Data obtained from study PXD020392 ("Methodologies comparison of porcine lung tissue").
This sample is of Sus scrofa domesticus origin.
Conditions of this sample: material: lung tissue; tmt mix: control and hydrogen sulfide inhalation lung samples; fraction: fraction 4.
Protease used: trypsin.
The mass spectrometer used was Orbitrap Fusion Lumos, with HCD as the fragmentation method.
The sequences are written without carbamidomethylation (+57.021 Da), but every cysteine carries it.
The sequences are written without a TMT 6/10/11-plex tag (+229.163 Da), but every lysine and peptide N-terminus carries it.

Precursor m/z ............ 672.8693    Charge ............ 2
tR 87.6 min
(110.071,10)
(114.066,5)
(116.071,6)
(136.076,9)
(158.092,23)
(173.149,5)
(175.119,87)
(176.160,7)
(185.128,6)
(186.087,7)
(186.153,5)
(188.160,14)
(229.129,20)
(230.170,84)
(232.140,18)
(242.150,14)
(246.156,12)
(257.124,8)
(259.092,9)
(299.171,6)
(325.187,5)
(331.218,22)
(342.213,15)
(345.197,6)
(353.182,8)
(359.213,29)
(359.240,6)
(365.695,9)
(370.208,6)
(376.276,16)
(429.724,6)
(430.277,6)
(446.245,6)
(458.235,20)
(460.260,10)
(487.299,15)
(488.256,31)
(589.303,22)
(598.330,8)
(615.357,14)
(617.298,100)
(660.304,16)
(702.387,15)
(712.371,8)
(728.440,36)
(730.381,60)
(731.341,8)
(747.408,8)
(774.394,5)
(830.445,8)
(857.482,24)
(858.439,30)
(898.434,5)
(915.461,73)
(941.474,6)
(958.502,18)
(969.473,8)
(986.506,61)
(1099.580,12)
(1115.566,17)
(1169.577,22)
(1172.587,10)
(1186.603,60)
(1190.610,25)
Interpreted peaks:
y1: 175.119
y2: 246.156
y3: 359.240
y4: 430.277
y5: 487.299
y6: 615.357
y7: 728.440
y8: 857.482
b1: 359.213
b2: 488.256
b3: 617.298
b4: 730.381
b5: 858.439
b6: 915.461
b7: 986.506
b8: 1099.580
y1-NH3: 158.092
y2-NH3: 229.129
y3-NH3: 342.213
y6-NH3: 598.330
b4-H2O: 712.371
b6-NH3: 898.434
b7-NH3: 969.473
a1: 331.218
a2: 460.260
a3: 589.303
a4: 702.387
a5: 830.445
a7: 958.502
internal AL: 185.128
internal QG: 186.087
internal LQ: 242.150
internal QGA: 257.124
internal EE: 259.092
internal LQG: 299.171
internal LQGA: 370.208
cleaved tag: 230.170
Putative peptide: EEELQGALAR
Probability correct: 99%
Calculated mass: 1343.7248 Da
Intensity explained: 73%
Bonds covered: 9 of 9
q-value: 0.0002
Neutral mass: 1343.724 Da